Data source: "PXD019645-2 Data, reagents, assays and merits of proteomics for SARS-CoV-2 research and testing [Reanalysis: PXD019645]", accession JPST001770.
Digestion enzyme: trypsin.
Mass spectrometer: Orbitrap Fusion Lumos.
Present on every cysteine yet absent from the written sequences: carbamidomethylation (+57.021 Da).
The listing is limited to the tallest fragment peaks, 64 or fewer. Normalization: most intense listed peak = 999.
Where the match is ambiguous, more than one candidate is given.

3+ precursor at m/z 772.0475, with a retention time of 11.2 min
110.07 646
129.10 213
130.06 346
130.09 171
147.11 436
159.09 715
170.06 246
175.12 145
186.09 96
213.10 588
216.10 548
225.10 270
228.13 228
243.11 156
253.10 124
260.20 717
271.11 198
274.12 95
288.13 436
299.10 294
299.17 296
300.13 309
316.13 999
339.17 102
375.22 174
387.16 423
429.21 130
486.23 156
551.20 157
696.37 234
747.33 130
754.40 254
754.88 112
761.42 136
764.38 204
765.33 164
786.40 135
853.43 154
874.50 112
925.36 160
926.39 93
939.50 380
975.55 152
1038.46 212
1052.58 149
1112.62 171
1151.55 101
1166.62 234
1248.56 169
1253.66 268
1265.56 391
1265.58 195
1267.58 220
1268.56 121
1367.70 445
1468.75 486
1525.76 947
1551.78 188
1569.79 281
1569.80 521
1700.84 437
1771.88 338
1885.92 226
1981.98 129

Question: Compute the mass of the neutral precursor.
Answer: 2313.121 Da [(m/z − 1.00728) × 3].

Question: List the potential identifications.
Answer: {"WELNAMTTNSNISRPIVSSHG": "almost certain, 99%"}

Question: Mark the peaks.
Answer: 110.07 = imm(H), 159.09 = imm(W), 186.09 = int NA, 213.10 = y2, 228.13 = int LN, 288.13 = a2, 299.17 = int LNA, 300.13 = y3, 316.13 = b2, 387.16 = y4, 429.21 = b3, 486.23 = y5, 696.37 = y7, 939.50 = y9, 1052.58 = y10, 1166.62 = y11, 1253.66 = y12, 1367.70 = y13, 1468.75 = y14, 1551.78 = y15-H2O, 1569.80 = y15, 1700.84 = y16, 1771.88 = y17, 1885.92 = y18, 1981.98 = y19-NH3

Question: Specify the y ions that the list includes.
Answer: y2, y3, y4, y5, y7, y9, y10, y11, y12, y13, y14, y15, y16, y17 and y18.

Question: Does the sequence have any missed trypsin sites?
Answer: The peptide contains none.

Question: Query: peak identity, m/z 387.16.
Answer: At m/z 387.16 the ion is y4, which denotes the last 4 residues (SSHG), charge 1+.